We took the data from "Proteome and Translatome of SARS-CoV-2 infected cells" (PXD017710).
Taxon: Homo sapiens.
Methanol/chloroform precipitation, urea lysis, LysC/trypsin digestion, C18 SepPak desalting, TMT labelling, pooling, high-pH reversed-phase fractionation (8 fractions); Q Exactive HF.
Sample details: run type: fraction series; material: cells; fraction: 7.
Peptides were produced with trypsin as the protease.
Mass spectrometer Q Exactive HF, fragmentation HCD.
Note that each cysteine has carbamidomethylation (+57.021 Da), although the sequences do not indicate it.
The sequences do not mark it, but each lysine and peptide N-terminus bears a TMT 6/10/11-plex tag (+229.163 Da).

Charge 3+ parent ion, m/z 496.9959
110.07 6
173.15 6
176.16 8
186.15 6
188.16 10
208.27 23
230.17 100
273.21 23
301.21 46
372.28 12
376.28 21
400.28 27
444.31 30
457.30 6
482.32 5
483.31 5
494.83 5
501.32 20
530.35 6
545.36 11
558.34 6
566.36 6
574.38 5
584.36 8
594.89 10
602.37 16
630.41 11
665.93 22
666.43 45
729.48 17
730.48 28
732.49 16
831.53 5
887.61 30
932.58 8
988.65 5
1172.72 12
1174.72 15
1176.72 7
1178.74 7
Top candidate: AVTTPGKK [firm, 99%]
PTMs: only the fixed ones
Calculated mass: 1487.9644 Da
Precursor mass error: +1.0 ppm
Bonds covered: 5 of 7
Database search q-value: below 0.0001
Protein: Nucleolin (NCL, P19338)
Residues: 103-110
Neutral mass: 1487.966 Da
Order not shown by the fragments: P5-K7
Ions assigned:
ion	m/z
cleaved tag	230.17
a1	273.21
b1	301.21
a2	372.28
y1	376.28
b2	400.28
y4++	444.31
b3-H2O	483.31
y5++	494.83
b3	501.32
y6++	545.36
a4	574.38
b4-H2O	584.36
y7++	594.89
b4	602.37
y4	887.61
y5	988.65